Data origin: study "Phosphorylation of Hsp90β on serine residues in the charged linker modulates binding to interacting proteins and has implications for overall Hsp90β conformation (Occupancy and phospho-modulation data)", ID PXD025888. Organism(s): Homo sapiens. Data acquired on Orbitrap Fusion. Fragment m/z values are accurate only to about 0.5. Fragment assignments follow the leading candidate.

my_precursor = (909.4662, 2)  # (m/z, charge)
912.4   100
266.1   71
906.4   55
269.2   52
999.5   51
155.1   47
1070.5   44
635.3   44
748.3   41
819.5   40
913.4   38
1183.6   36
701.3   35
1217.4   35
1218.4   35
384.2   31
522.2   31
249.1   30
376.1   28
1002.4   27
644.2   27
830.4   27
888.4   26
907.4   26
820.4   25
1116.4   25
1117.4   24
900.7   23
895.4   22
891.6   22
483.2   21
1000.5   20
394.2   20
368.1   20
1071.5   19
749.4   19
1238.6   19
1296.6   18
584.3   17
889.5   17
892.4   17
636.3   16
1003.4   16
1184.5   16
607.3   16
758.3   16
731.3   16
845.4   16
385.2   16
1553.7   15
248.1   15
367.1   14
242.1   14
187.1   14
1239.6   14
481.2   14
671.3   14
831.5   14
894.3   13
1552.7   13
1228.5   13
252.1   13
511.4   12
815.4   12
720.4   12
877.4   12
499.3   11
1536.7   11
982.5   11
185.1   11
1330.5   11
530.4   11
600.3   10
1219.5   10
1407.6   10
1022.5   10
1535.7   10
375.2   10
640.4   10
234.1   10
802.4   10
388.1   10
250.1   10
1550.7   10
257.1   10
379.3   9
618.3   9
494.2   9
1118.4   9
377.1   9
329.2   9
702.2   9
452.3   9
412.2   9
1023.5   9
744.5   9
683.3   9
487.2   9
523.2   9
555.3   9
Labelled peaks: 912.4 y9; 266.1 b2; 906.4 b8; 269.2 y2; 999.5 y10; 155.1 y1; 1070.5 y11; 635.3 b5; 748.3 b6; 819.5 b7; 913.4 y9 isotope; 1183.6 y12; 384.2 y3; 522.2 b4; 249.1 b2-NH3; 376.1 b3-H2O; 888.4 b8-H2O; 907.4 b8 isotope; 820.4 b7 isotope; 900.7 parent-H2O++; 895.4 y9-NH3; 483.2 y4; 1000.5 y10 isotope; 394.2 b3; 1071.5 y11 isotope; 749.4 b6 isotope; 1296.6 y13; 584.3 y5; 889.5 b8-H2O isotope; 636.3 b5 isotope; 1184.5 y12 isotope; 607.3 a5; 758.3 y7; 731.3 b6-NH3; 1553.7 y15 isotope; 248.1 b2-H2O; 367.1 y3-NH3; 671.3 y6; 1552.7 y15; 252.1 y2-NH3; 815.4 y8; 720.4 a6; 982.5 y10-NH3; 802.4 b7-NH3; 618.3 b5-NH3; 494.2 a4; 523.2 b4 isotope
Peptide call: HQQQLLASPGSSTVDNK(+8)
Probability correct: 99%
Runners-up: none found
Modifications: a heavy SILAC label on K17 | Formula: C69[13C]6H124N22[15N]2O28 | Error: +1.1 ppm | Cleavages seen: 15 of 16 | Organism: Homo sapiens